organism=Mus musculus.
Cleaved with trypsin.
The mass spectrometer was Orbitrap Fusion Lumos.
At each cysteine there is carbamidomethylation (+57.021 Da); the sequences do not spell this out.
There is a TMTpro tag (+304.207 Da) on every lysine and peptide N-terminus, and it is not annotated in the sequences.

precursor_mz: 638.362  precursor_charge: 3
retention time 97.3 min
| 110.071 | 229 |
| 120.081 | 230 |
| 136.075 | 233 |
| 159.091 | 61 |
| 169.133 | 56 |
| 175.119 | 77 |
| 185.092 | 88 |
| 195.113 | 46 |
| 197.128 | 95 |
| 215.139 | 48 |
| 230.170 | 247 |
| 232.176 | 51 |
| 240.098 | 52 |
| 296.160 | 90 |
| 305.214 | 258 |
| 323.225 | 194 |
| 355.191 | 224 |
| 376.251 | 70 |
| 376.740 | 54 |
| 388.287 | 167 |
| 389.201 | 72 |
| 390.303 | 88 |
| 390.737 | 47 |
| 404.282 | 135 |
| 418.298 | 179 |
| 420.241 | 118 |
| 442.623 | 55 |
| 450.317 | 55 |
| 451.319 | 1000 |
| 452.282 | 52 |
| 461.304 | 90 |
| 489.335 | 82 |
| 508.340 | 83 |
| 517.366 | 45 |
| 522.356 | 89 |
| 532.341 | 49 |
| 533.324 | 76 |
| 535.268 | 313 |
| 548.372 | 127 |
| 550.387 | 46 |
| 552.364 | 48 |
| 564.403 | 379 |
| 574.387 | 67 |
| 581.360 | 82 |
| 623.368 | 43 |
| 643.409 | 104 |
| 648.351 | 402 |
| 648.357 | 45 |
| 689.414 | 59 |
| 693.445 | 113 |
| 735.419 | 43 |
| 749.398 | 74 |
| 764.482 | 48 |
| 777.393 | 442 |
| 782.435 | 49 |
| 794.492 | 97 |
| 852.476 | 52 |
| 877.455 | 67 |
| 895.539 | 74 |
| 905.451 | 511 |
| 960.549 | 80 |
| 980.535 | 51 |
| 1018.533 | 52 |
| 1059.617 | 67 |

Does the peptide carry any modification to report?
Negative.

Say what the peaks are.
internal-LT-H2O = 197.128, internal-LT = 215.139, tag ion = 305.214, b1 = 420.241, y1 = 451.319, b2 = 535.268, y2 = 564.403, b3 = 648.351, y3 = 693.445, a4 = 749.398, b4 = 777.393, y4 = 794.492, a5 = 877.455, y5 = 895.539, b5 = 905.451, b6 = 1018.533

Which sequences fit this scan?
{"DDLEQLTTEIK": "99%"}